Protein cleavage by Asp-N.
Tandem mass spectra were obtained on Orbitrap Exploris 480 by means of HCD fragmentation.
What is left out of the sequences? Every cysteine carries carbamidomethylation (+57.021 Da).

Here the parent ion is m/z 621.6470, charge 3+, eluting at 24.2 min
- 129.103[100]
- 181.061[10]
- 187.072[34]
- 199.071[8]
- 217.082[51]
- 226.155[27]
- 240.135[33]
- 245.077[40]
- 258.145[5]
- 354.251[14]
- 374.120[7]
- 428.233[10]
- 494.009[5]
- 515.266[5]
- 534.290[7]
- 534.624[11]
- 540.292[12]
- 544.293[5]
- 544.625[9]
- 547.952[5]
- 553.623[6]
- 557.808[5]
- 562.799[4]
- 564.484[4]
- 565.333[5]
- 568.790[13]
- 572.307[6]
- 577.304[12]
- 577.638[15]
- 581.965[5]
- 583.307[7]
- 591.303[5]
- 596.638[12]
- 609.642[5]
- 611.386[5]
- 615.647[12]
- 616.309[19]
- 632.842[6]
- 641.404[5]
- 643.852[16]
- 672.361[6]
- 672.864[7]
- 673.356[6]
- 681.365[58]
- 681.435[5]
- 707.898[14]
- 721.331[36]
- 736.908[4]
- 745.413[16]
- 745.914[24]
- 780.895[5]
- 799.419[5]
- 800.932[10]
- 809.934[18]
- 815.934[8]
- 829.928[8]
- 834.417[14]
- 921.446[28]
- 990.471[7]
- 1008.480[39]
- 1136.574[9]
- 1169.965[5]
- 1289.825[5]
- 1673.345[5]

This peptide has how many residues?
Its length is 16 residues.

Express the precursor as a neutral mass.
From (m/z − 1.00728) × 3 we get 1861.919 Da.

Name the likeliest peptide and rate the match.
1. DEEKPKKSSLCRTVEG (prob. 0.99)

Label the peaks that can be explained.
187.072 -> y2-H2O, 217.082 -> a2, 226.155 -> int. KP, 240.135 -> int. EK-H2O, 245.077 -> b2, 258.145 -> int. EK, 354.251 -> int. KPK, 374.120 -> b3, 428.233 -> b7++, 515.266 -> b9++, 540.292 -> y14+++, 562.799 -> b10-H2O++, 568.790 -> y10++, 583.307 -> y15+++, 615.647 -> precursor-H2O+++, 632.842 -> y11++, 672.361 -> y12-H2O++, 672.864 -> y12-H2O++ iso1, 681.365 -> y12++, 721.331 -> y6, 745.413 -> y13++, 745.914 -> y13++ iso1, 800.932 -> y14-H2O++, 809.934 -> y14++, 829.928 -> b14++, 834.417 -> y7, 921.446 -> y8, 990.471 -> y9-H2O, 1008.480 -> y9, 1136.574 -> y10